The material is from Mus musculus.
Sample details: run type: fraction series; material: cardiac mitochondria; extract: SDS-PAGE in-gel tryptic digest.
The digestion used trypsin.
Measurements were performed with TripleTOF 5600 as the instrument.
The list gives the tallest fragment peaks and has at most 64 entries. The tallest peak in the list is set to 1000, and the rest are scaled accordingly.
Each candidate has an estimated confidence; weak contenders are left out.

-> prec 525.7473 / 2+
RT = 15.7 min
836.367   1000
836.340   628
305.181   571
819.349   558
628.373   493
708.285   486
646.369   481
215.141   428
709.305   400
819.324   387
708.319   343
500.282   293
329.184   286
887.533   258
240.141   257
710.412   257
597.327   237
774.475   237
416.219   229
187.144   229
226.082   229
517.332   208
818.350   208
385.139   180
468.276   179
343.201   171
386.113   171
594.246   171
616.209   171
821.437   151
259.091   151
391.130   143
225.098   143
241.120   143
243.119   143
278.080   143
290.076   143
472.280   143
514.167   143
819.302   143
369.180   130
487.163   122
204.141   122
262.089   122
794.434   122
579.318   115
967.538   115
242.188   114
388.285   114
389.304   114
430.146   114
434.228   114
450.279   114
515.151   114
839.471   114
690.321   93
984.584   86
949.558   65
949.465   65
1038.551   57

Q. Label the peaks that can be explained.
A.
- 305.181: y3
- 434.228: y4
- 594.246: y5
- 708.285: y6
- 836.367: y7
- 949.465: y8
- 215.141: b2
- 343.201: b3
- 416.219: y4-H2O
- 818.350: y7-H2O
- 819.324: y7-NH3
- 187.144: a2
- 391.130: int(C[Carbamidomethyl]ET)

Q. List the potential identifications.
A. TLQNC[Carbamidomethyl]ETGK
Estimated confidence: 99%

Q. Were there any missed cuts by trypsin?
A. None.

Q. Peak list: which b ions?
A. b2 and b3.